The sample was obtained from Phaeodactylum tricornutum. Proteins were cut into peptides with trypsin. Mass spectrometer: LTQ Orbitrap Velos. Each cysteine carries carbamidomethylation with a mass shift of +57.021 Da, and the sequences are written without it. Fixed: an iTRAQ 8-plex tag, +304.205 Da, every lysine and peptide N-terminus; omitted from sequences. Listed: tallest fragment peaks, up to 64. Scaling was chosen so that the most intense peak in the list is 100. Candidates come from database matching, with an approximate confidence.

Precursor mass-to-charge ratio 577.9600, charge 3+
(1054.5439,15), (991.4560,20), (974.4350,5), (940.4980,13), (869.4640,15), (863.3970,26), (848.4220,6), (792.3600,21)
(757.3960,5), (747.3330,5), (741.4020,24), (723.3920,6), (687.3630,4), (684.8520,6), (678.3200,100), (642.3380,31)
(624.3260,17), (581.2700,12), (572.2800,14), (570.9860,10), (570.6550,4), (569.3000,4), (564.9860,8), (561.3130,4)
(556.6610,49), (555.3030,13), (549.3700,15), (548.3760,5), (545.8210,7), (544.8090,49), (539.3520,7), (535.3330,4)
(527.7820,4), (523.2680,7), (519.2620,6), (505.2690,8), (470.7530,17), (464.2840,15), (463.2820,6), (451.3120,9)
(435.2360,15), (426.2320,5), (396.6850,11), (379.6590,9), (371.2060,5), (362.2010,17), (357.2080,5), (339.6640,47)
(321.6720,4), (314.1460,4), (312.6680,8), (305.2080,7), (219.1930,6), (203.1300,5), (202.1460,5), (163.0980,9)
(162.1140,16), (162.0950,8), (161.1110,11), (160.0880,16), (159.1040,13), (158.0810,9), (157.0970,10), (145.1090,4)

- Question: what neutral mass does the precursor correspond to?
  A neutral mass of 1730.858 Da follows from (m/z − 1.00728) × 3.

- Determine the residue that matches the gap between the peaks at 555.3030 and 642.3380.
  The step is 87.0350; serine (S) has residue mass 87.0320 and matches it.

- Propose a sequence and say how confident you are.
  SYSVQANPEGGRY
ID confidence: 0.99

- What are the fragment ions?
  int(QAN)	314.1460
y6 2+	339.6640
y7 2+	396.6850
b2	555.3030
parent-NH3 3+	572.2800
y5	581.2700
b3-H2O	624.3260
b3	642.3380
y6	678.3200
b4-H2O	723.3920
b4	741.4020
y7	792.3600
y8	863.3970
b5	869.4640
b6	940.4980
y9-NH3	974.4350
y9	991.4560
b7	1054.5439

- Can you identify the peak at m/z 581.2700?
  m/z 581.2700, ion y5, the last 5 residues (EGGRY), charge 1+.